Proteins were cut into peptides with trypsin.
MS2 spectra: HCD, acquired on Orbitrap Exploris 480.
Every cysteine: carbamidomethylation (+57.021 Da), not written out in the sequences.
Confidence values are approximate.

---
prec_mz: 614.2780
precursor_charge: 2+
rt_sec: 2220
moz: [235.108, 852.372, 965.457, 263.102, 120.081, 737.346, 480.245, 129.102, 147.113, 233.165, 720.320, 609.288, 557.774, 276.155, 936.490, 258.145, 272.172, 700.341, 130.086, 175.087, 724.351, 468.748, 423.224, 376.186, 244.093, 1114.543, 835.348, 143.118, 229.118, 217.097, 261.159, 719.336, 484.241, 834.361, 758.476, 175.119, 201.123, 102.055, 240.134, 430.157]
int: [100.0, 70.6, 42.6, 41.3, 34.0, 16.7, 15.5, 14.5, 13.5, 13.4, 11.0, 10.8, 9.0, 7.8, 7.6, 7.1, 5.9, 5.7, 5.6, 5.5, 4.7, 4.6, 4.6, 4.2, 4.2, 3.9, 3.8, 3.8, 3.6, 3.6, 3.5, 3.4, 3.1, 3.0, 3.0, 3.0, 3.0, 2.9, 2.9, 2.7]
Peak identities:
147.113  y1 +K
276.155  y2 +E
423.224  y3 +F
480.245  y4 +G
609.288  y5 +E
737.346  y6 +Q
852.372  y7 +D
965.457  y8 +I
263.102  b2 +DF
376.186  b3 +I
129.102  y1-H2O
130.086  y1-NH3
258.145  y2-H2O
719.336  y6-H2O
720.320  y6-NH3
834.361  y7-H2O
835.348  y7-NH3
235.108  a2
201.123  int(ID-CO)
229.118  int(ID)
233.165  int(FI-CO)
244.093  int(DQ)
261.159  int(FI)
430.157  int(DQEG)
102.055  immonium E
120.081  immonium F
Proposed peptide: DFIDQEGFEK (very high, 99%)
Modified residues: none | Elemental formula: C55H78N12O20 | Calculated mass: 1226.5455 Da | Precursor mass error: -3.3 ppm | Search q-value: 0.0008 | Precursor neutral mass: 1226.541 Da | Stretches of unproven order: D1-F2